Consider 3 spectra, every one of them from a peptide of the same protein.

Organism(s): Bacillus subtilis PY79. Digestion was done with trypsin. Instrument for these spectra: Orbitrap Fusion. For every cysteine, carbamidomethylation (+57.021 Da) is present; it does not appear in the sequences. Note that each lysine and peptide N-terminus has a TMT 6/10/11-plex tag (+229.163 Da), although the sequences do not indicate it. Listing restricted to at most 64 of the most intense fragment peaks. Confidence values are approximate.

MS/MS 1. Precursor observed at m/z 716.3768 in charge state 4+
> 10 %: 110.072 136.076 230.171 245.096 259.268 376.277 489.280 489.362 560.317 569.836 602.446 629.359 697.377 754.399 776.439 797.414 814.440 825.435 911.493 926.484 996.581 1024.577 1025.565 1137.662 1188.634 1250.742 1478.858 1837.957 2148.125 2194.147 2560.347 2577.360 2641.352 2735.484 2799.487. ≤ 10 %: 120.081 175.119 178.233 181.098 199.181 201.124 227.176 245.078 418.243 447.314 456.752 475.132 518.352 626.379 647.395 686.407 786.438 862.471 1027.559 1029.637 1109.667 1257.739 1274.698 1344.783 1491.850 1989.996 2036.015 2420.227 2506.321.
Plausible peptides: {"ARGDANPILLIDEDDVTAGHAASVGR": "99%"}
Marked peaks: 1137.662 b_9; 911.493 b_7; 1024.577 b_8; 814.440 b_6; 996.581 a_8; 1250.742 b_10; 230.171 cleaved tag; 754.399 y_8; 926.484 y_10; 825.435 y_9; 560.317 y_6; 1837.957 b_15; 2148.125 b_19-H2O; 697.377 y_7; 110.072 H immonium; 489.280 y_5; 797.414 b_6-NH3; 1478.858 b_12; 629.359 b_4; 199.181 internal-IL-CO; 245.078 internal-DE; 1109.667 a_9; 475.132 internal-DEDD; 201.124 internal-VT; 175.119 y_1; 418.243 y_4; 227.176 internal-IL

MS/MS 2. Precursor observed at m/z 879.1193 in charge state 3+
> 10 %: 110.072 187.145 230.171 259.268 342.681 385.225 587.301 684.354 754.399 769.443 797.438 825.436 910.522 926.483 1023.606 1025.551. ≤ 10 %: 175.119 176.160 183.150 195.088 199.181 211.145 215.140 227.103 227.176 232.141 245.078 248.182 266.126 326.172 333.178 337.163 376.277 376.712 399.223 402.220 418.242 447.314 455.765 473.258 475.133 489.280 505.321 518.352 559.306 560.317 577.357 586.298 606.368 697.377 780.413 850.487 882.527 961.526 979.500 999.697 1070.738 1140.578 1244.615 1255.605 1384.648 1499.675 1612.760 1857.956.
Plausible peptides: {"GDANPILLIDEDDVTAGHAASVGR": "99%"}
Marked peaks: 587.301 b_4; 797.438 b_6; 910.522 b_7; 926.483 y_10; 230.171 cleaved tag; 110.072 H immonium; 1025.551 y_11; 684.354 b_5; 754.399 y_8; 825.436 y_9; 769.443 a_6; 1023.606 b_8; 1140.578 y_12; 560.317 y_6; 183.150 internal-PI-CO; 402.220 b_2; 1499.675 y_15; 473.258 b_3; 489.280 y_5; 1384.648 y_14; 175.119 y_1; 1255.605 y_13; 559.306 a_4; 697.377 y_7; 266.126 internal-AGH; 418.242 y_4; 1612.760 y_16; 882.527 a_7; 199.181 internal-IL-CO; 211.145 internal-PI; 195.088 internal-GH; 337.163 internal-AGHA; 227.176 internal-IL; 232.141 y_2; 245.078 internal-DE; 475.133 internal-DEDD; 780.413 b_6-NH3

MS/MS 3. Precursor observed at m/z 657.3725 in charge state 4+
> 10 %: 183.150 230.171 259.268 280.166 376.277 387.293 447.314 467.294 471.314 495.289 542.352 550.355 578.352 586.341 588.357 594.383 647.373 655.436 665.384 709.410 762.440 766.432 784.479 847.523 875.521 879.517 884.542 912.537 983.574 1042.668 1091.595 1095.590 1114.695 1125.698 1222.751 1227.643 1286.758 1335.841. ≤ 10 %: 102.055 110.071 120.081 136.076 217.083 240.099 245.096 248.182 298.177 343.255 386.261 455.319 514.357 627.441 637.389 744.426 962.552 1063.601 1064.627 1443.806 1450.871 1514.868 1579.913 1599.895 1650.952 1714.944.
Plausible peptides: {"LQALEQAEDLPM[Oxidation]PKPDK": "99%"}
Marked peaks: 1042.668 y_5; 1222.751 y_7-CH4SO; 376.277 y_1; 230.171 cleaved tag; 542.352 b_3; 655.436 b_4; 1286.758 y_7; 784.479 b_5; 588.357 y_3; 471.314 b_2; 1227.643 b_9; 912.537 b_6; 884.542 a_6; 1095.590 b_8-NH3; 983.574 b_7; 1335.841 y_8-CH4SO; 514.357 a_3; 1579.913 y_10-CH4SO; 343.255 b_1; 1450.871 y_9-CH4SO; 102.055 E immonium; 627.441 a_4; 1714.944 y_11; 1514.868 y_9; 1650.952 y_11-CH4SO

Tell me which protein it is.
Iron-sulfur cluster assembly protein SufD (sufD, O32165).

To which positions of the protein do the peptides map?
LQALEQAEDLPMPKPDK (32-48), ARGDANPILLIDEDDVTAGHAASVGR (359-384), GDANPILLIDEDDVTAGHAASVGR (361-384).

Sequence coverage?
Covered residues: 43/437 (10%).